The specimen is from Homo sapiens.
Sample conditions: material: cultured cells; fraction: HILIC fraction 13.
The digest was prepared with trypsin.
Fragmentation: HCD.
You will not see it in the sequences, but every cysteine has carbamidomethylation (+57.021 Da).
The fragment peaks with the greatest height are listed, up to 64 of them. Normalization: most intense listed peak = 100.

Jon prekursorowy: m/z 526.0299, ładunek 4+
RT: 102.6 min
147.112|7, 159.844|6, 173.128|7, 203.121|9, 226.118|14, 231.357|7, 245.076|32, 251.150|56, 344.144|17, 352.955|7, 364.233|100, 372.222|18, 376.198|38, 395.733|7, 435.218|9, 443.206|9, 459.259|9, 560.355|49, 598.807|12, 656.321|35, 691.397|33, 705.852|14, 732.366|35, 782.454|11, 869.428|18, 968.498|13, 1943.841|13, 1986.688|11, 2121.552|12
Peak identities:
147.112,y1 +K
372.222,y3 +PQ
459.259,y4 +S
732.366,y6 +CL
869.428,y7 +H
435.218,y7^2
968.498,y8 +V
598.807,y10^2 +EV
656.321,y11^2 +D
705.852,y12^2 +V
251.150,b2 +LH
364.233,b3 +I
560.355,b5 +PV
691.397,b6 +M
395.733,b7^2 +V
226.118,internal PQ
245.076,internal DE
344.144,internal VDE
Possible peptides: {"LHIPVMVDEVVHCLSPQK": "99%"}
Intensity explained: 78%; Bond coverage: 12 of 17; Residues whose order the peaks leave open: L1-H2, P4-V5, E9-V10, C13-L14, P16-Q17